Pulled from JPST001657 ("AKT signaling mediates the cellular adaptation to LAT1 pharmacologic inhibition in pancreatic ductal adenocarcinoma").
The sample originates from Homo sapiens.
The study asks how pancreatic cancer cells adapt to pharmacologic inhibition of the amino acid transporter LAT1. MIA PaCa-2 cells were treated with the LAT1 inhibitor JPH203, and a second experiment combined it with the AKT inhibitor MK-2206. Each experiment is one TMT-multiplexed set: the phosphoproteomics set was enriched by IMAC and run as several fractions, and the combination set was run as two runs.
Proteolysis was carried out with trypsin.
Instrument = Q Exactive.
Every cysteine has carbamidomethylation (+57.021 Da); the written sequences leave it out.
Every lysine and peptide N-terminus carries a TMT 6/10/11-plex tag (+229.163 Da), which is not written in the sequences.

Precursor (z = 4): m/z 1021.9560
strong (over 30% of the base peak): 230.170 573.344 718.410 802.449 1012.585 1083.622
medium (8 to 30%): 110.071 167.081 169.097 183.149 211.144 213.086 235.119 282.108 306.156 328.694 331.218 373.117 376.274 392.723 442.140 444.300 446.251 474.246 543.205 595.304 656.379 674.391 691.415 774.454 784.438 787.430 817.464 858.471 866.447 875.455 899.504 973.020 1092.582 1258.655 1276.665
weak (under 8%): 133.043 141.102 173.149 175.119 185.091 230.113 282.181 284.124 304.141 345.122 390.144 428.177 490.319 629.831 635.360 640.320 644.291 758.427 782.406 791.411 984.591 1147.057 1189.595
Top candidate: TLETQPLAPDCCPS[+79.9663]DQDPAPAHPSPHAS[+79.9663]PMNK
Posterior probability: 0.98
Could also be: -
Mods: phosphorylation on S14 and phosphorylation on S28
Formula: C161[13C]8H266N44[15N]2O61P2S3
Precursor mass error: -0.6 ppm
Precursor neutral mass: 4083.795 Da
Identified fragments: imm. H at 110.071, imm. C(cam) at 133.043, int AP-CO at 141.102, int PS-H2O at 167.081, int AP at 169.097, int PL-CO at 183.149, int PS at 185.091, int PL at 211.144, int PD at 213.086, int TQ at 230.113, tag ion at 230.170, int HP at 235.119, int PLA at 282.181, int APD at 284.124, int PAH at 306.156, b1 at 331.218, int PDC at 373.117, y1 at 376.274, b2 at 444.300, int PAPAH at 474.246, y2 at 490.319, b3 at 573.344, b4-H2O at 656.379, b4 at 674.391, y4 at 718.410, a5 at 774.454, b5-H2O at 784.438, y5-H3PO4 at 787.430, y13-H3PO4^2 at 791.411, b5 at 802.449, y6-H3PO4 at 858.471, y15-H3PO4^2 at 875.455, b6 at 899.504, a7 at 984.591, b7 at 1012.585, b8 at 1083.622, y8-H3PO4 at 1092.582, y10-H3PO4 at 1276.665